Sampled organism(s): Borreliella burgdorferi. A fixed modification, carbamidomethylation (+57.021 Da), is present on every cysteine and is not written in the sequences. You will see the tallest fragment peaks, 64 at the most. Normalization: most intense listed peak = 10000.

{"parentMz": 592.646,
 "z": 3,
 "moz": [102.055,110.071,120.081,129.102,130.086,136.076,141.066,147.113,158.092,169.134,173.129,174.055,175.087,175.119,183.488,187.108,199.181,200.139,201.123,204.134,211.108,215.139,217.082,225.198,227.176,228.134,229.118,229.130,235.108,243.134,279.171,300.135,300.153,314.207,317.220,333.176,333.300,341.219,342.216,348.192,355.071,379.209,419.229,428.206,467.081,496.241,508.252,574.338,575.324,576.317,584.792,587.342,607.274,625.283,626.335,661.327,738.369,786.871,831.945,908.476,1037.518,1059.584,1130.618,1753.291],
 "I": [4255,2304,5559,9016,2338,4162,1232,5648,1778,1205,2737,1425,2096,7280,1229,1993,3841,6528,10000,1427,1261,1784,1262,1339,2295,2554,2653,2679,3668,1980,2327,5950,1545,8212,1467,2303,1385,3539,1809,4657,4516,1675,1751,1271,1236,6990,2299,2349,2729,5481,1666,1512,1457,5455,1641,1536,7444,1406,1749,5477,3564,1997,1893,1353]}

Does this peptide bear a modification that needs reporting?
Yes. Modification list: oxidation on W5.

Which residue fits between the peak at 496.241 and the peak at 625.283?
Gap 129.042: glutamate (E), residue mass 129.043.

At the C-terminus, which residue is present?
Lysine (K)

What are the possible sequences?
NLLPW(+15.99)VEGLLEYGEK
Assignment confidence: firm, 99%

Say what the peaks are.
147.113 [y1], 333.176 [y3], 496.241 [y4], 625.283 [y5], 738.369 [y6], 908.476 [y8], 1037.518 [y9], 228.134 [b2], 341.219 [b3], 129.102 [y1-H2O], 130.086 [y1-NH3], 607.274 [y5-H2O], 661.327 [y11-NH3^2], 211.108 [b2-NH3], 200.139 [a2], 300.153 [int EGL], 102.055 [imm E], 136.076 [imm Y], 342.216 [b3+i]

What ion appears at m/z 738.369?
Identity of m/z 738.369: y6 - the last 6 residues (LEYGEK), charge 1+.